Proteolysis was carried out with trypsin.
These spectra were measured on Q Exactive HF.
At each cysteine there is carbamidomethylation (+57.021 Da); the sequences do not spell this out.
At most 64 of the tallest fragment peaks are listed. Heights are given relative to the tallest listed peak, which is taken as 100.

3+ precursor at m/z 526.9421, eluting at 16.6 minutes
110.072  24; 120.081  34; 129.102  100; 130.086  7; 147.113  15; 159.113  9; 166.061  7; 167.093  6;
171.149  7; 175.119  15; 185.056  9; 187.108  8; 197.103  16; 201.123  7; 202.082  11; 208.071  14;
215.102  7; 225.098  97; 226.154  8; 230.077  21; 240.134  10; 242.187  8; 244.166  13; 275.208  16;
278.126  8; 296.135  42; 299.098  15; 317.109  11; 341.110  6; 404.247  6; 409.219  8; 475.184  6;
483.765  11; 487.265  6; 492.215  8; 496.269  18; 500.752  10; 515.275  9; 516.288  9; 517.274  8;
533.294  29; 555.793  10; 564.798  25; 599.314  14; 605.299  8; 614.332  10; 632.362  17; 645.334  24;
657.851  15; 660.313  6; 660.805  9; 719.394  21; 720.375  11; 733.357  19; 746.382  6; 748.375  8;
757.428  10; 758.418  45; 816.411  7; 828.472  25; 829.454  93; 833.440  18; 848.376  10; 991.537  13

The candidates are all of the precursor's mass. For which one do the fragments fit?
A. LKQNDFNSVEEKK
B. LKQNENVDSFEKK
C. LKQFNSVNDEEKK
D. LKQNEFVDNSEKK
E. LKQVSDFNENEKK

Candidate A. How many b and y ions match? 10 for A, 6 for B, 7 for C, 6 for D and 6 for E.

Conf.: 0.99
Peak labels: 147.11 y1 | 275.21 y2 | 404.25 y3 | 533.29 y4 | 632.36 y5 | 719.39 y6 | 833.44 y7 | 242.19 b2 | 599.31 b5 | 746.38 b6 | 129.10 y1-H2O | 130.09 y1-NH3 | 816.41 y7-NH3 | 660.31 y11-H2O++ | 660.81 y11-NH3++ | 120.08 immonium F